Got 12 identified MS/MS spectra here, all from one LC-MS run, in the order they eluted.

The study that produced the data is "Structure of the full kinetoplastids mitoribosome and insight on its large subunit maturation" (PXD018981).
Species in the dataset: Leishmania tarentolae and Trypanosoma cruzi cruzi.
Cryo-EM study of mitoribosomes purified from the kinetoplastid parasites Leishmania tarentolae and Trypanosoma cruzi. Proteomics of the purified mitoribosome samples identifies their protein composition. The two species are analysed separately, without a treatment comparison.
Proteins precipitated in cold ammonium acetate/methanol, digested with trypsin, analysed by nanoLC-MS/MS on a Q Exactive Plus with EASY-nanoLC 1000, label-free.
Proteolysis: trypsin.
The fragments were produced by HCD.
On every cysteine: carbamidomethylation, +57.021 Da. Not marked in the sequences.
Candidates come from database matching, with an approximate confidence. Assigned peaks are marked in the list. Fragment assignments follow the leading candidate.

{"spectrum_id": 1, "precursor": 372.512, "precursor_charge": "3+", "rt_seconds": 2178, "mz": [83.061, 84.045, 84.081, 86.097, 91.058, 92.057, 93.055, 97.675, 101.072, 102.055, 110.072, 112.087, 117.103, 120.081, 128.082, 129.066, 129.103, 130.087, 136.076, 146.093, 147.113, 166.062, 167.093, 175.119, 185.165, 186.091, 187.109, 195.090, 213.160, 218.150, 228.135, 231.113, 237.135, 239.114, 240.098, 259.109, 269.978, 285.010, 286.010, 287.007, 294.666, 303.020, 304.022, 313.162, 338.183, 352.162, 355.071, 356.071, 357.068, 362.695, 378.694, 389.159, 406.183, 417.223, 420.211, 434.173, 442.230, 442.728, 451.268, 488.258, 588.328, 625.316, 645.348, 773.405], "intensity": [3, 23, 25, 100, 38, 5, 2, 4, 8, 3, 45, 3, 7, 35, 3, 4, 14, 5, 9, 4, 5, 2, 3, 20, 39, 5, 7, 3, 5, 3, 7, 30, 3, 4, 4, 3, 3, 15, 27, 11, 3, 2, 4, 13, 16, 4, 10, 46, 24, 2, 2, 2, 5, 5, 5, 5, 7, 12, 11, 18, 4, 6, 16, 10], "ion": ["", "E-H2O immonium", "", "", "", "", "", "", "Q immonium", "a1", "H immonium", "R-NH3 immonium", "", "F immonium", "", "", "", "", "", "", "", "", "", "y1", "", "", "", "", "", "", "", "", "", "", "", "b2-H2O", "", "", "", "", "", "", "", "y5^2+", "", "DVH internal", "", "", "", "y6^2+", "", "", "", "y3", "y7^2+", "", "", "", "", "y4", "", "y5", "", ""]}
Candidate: EFDVHANQR
Chance of being right: 0.99
Bonds covered: 6 of 8
Neutral mass: 1114.514 Da
Probably co-isolated: LVQQGHIYR (3+, m/z 371.88): 213.160 (b2), 338.183 (y2), 451.268 (y3), 588.328 (y4), 645.348 (y5), 773.405 (y6)

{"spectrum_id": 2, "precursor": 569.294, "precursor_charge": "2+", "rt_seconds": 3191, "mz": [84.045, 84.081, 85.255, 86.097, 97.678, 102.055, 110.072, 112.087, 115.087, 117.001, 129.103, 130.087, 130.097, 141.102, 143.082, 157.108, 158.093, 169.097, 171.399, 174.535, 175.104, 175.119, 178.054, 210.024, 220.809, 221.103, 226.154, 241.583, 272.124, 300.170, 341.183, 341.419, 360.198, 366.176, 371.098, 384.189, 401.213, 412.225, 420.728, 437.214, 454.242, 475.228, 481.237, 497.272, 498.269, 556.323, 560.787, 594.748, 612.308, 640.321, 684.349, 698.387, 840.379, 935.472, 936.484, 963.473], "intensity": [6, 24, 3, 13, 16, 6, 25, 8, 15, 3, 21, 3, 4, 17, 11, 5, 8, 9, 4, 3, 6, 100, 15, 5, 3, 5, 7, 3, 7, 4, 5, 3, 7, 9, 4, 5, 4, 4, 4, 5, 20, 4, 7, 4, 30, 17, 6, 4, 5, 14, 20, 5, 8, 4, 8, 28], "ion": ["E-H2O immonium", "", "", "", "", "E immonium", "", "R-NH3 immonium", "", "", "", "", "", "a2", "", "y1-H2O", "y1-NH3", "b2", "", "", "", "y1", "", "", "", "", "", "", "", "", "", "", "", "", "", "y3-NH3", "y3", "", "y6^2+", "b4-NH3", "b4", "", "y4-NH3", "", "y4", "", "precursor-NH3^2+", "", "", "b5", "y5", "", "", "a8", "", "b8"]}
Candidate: APERWPPER
Chance of being right: 0.99
Bonds covered: 6 of 8
Neutral mass: 1136.573 Da

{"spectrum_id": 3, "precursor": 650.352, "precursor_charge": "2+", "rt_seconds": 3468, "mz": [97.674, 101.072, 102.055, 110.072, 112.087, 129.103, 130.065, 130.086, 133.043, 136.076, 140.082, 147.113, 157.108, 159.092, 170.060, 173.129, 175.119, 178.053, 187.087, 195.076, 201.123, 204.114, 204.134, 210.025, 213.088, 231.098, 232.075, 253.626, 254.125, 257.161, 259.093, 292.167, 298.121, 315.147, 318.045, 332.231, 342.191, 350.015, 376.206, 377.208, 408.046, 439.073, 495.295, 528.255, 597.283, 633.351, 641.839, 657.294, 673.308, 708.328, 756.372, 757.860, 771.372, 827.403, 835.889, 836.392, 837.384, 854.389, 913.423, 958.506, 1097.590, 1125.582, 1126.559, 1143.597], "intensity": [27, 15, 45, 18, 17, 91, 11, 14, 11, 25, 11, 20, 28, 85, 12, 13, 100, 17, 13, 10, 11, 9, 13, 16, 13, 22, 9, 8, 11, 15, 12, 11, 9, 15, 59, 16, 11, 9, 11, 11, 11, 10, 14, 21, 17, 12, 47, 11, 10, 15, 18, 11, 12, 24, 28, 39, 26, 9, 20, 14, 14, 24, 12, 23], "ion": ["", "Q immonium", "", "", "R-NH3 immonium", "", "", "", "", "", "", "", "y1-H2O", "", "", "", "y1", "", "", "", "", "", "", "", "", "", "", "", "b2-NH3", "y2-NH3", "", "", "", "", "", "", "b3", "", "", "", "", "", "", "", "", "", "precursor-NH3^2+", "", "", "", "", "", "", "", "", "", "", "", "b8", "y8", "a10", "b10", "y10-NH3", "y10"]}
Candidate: RNAPTMQNLVR
Chance of being right: 0.90
Bonds covered: 4 of 10
Neutral mass: 1298.689 Da

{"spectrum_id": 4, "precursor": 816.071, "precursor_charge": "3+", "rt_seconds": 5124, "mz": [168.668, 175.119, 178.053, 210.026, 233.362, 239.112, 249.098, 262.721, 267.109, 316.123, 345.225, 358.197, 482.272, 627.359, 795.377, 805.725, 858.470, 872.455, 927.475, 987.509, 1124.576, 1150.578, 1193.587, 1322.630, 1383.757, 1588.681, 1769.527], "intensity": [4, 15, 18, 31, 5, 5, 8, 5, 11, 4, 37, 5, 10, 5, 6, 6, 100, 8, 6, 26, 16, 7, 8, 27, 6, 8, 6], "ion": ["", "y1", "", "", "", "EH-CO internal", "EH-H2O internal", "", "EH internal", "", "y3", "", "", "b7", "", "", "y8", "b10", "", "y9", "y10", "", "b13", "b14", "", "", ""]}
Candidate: GRAGSVVSSAYSAEHEPLTSDGLR
Chance of being right: 0.90
Bonds covered: 8 of 23
Neutral mass: 2445.191 Da

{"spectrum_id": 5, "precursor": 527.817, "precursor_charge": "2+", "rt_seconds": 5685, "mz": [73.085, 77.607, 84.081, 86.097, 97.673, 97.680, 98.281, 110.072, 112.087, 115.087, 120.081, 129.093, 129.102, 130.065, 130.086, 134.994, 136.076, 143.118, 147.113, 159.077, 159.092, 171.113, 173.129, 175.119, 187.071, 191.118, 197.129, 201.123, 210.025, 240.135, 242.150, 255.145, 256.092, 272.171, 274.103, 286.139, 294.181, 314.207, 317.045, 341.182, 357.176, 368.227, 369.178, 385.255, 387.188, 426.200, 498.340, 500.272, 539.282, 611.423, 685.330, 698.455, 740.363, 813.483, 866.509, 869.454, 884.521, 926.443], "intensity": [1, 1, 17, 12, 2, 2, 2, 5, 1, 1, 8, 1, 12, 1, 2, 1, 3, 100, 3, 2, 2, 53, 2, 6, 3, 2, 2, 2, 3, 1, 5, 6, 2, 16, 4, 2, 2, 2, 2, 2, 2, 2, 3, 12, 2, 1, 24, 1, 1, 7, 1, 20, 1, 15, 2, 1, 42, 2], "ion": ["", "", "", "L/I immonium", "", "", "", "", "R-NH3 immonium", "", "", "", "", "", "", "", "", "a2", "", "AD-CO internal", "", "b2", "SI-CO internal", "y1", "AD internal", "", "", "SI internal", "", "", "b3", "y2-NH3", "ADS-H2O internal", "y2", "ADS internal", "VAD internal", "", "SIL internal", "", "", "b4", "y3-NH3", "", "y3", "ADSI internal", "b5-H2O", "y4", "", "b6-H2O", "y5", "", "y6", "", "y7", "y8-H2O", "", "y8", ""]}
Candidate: AVADSILLPR
Chance of being right: 0.99
Bonds covered: 8 of 9
Neutral mass: 1053.619 Da

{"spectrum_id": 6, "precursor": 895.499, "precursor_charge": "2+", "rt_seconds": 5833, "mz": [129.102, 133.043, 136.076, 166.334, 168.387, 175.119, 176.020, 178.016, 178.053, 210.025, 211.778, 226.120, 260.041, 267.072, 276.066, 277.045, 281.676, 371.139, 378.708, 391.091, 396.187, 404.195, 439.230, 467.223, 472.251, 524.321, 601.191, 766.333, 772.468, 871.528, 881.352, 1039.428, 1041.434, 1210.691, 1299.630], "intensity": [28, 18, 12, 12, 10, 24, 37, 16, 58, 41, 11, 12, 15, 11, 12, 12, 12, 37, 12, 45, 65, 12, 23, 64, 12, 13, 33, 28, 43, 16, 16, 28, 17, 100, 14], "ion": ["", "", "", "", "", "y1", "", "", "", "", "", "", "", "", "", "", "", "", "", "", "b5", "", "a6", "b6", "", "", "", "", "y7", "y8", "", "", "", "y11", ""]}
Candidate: [Gln->pyro-Glu]-QVGAGAIPQNVPGTTKLR
Chance of being right: 0.90
Bonds covered: 6 of 17
Neutral mass: 1788.983 Da

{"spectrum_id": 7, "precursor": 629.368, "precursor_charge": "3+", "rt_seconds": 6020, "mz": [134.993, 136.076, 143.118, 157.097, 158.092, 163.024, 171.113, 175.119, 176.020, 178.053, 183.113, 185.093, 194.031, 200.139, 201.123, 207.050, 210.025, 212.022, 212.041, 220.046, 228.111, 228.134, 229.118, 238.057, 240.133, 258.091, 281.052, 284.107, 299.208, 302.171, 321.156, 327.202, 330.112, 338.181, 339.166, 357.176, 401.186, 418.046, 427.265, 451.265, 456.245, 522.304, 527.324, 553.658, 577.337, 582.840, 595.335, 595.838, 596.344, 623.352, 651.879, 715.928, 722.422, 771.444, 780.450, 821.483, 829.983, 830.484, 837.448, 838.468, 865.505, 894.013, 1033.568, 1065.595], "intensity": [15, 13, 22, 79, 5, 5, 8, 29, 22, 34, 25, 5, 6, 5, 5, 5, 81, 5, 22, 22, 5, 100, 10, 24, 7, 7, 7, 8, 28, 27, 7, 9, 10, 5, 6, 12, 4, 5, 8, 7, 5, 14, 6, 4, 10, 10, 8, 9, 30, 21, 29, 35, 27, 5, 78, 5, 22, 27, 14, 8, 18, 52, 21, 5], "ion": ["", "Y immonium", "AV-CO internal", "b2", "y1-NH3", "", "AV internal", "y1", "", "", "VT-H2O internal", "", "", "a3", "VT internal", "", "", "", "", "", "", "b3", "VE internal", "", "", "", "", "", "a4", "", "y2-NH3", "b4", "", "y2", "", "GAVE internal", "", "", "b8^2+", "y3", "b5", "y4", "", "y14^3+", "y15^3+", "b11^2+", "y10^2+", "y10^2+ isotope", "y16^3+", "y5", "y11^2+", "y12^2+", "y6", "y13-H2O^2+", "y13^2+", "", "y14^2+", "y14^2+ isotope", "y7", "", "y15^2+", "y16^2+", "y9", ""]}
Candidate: VGAVEKLRPVDVTALYR
Chance of being right: 0.99
Bonds covered: 15 of 16
Neutral mass: 1885.082 Da

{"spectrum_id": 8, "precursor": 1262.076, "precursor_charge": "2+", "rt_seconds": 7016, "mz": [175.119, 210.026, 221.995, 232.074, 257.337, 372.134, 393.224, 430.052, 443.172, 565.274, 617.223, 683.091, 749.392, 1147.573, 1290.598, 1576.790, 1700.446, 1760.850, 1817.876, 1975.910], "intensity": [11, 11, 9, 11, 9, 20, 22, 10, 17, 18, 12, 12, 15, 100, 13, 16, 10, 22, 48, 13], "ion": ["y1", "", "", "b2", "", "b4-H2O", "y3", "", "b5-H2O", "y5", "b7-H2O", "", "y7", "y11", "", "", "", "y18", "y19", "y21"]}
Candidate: ACASASSAGPSGGSEVPTAEALGDAFR
Chance of being right: 0.90
Bonds covered: 9 of 26
Neutral mass: 2522.137 Da

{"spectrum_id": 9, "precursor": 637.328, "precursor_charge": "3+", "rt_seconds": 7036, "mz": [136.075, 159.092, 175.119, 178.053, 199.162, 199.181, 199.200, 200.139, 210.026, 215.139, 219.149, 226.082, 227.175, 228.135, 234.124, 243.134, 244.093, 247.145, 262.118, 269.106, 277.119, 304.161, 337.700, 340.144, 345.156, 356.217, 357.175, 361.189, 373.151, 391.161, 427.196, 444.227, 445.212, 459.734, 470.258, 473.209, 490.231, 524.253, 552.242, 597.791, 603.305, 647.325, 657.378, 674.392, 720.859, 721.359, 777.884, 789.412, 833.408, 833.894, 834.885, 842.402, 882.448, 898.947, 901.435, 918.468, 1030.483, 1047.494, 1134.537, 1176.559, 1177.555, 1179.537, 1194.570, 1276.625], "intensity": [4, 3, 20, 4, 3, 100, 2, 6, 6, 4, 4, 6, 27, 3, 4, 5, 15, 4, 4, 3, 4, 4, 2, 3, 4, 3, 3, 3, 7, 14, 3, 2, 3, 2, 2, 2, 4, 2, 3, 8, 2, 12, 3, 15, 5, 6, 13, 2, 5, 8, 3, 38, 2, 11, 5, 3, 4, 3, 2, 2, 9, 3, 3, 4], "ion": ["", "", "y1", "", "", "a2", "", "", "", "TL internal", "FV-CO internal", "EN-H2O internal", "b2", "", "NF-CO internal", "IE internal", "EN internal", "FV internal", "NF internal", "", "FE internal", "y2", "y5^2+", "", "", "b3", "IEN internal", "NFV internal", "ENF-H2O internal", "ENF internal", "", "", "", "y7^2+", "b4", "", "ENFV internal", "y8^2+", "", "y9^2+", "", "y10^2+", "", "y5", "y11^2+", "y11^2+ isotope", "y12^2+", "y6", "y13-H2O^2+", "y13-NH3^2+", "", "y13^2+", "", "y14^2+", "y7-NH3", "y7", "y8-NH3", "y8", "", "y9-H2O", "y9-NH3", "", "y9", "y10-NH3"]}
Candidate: IIENFVFEEDTLRER
Chance of being right: 0.99
Bonds covered: 12 of 14
Neutral mass: 1908.962 Da

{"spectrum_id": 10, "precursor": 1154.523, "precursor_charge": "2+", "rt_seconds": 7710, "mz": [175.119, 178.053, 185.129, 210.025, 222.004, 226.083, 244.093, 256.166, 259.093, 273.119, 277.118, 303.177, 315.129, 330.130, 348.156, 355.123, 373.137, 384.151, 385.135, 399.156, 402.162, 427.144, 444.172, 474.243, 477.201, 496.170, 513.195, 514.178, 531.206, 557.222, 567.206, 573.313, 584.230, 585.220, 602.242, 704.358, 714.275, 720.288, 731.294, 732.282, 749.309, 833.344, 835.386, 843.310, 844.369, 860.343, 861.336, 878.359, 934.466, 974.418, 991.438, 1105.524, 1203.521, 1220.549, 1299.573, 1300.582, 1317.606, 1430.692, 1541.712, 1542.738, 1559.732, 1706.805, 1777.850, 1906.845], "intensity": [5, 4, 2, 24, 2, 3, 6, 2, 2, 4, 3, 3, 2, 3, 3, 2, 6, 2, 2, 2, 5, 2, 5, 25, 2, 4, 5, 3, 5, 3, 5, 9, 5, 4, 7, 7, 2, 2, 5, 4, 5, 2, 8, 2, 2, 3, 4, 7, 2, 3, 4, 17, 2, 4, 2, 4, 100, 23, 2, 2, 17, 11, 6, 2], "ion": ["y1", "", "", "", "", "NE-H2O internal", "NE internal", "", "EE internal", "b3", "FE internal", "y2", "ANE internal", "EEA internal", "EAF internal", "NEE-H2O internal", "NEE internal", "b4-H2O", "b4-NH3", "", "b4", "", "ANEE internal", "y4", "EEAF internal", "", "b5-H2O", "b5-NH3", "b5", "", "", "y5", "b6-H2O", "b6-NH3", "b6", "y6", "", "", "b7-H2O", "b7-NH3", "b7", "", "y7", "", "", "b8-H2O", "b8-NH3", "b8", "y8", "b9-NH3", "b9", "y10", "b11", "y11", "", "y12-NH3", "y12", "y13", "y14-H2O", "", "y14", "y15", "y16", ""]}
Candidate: SANEEAFELPDGNVMMVGNQR
Chance of being right: 0.99
Bonds covered: 16 of 20
Neutral mass: 2307.031 Da

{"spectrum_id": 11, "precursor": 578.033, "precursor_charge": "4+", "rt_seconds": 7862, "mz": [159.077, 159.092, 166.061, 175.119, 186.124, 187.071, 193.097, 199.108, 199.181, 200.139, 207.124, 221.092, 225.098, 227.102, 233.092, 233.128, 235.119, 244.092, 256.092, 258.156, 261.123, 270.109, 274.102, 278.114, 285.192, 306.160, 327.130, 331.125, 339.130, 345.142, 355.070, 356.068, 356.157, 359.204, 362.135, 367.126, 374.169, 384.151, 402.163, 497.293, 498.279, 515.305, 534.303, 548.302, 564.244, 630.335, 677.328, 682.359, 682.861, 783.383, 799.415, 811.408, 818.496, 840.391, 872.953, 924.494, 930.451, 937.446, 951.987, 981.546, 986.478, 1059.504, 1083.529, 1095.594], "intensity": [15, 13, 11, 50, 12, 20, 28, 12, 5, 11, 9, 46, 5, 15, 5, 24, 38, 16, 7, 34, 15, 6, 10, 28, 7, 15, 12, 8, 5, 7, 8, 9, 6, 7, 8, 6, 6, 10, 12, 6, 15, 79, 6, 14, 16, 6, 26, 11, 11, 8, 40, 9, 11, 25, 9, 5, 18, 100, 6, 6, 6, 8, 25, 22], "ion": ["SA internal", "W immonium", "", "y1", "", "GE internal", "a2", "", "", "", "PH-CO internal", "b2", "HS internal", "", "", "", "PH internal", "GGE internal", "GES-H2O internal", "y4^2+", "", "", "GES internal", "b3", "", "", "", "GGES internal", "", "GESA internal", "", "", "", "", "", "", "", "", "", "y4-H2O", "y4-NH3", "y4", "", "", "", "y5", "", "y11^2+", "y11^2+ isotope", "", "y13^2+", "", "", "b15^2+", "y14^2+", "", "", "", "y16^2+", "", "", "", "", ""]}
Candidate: YGGESAFPHSLSLFWDPSRR
Chance of being right: 0.90
Bonds covered: 9 of 19
Neutral mass: 2308.103 Da

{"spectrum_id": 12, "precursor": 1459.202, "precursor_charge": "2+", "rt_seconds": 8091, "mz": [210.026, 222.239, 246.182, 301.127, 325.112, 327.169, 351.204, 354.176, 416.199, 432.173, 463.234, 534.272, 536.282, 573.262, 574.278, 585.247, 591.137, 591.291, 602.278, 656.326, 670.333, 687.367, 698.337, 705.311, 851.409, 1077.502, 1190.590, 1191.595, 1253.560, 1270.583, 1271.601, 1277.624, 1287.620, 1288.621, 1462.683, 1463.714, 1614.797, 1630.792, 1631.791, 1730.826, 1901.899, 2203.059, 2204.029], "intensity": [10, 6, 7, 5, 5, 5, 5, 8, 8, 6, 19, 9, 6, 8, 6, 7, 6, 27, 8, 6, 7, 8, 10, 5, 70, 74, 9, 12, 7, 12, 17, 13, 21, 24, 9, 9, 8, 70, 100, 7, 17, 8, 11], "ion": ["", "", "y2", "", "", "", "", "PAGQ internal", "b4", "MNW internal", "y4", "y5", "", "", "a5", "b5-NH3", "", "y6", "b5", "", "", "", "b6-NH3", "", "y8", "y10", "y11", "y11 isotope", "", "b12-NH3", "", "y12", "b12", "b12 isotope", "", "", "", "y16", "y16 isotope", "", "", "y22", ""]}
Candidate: GLMNWLSSQGNVPAGQSLPEPYGAGCVK
Chance of being right: 0.90
Bonds covered: 12 of 27
Neutral mass: 2916.389 Da